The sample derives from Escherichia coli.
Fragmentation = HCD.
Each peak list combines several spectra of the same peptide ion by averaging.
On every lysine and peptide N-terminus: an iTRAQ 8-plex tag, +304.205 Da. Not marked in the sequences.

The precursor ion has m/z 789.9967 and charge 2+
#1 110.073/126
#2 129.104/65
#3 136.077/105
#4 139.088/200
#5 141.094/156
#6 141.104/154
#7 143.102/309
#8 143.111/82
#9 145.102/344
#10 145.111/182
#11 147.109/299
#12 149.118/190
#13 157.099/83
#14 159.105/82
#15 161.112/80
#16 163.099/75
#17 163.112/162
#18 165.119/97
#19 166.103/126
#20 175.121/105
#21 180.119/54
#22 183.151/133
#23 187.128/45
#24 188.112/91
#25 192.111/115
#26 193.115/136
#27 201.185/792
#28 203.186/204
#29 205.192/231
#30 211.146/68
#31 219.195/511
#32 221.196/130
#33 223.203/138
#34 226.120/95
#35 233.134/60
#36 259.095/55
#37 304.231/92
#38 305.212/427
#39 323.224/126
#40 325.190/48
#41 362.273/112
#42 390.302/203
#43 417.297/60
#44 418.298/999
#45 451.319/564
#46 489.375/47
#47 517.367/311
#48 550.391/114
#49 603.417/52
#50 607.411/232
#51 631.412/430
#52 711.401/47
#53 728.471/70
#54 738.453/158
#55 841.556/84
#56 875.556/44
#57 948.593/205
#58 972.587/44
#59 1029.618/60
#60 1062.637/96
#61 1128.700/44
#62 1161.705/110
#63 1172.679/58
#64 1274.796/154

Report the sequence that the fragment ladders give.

The precursor is at m/z 789.9967, its charge is 2+, and its neutral mass is 1577.979 Da.

y ladder from the C-terminus, baseline water + proton = 19.018:
y1 451.319: +432.301 = K(+304.21)
y2 550.391: +99.072 = V
y3 607.411: +57.020 = G
y4 738.453: +131.042 = M
y6 948.593: +210.140 = a gap that could be L/I + P
y7 1062.637: +114.044 = N
y8 1161.705: +99.068 = V
MH+ exceeds the last y ion by 417.28, corresponding to L/I with the terminal +304.21

In the b series, reading runs from the N-terminus and begins at a proton (1.007):
b1 418.298: +417.291 = L/I with the terminal +304.21
b2 517.367: +99.069 = V
b3 631.412: +114.045 = N
b4 728.471: +97.059 = P
b5 841.556: +113.085 = L/I
b6 972.587: +131.031 = M
b7 1029.618: +57.031 = G
b8 1128.700: +99.082 = V
The gap from the last b ion to the whole peptide (MH+, less water) is 432.28, which corresponds to K(+304.21)

IVNPIMGVK matches; calculated mass 1577.979 Da. The mass differences alone cannot distinguish L from I.

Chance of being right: 99%
Peak labels: 451.319 [y1], 550.391 [y2], 607.411 [y3], 738.453 [y4], 948.593 [y6], 1062.637 [y7], 1161.705 [y8], 418.298 [b1], 517.367 [b2], 631.412 [b3], 728.471 [b4], 841.556 [b5], 972.587 [b6], 1029.618 [b7], 1128.700 [b8], 390.302 [a1], 489.375 [a2], 603.417 [a3], 325.190 [internal-NPI], 305.212 [whole tag]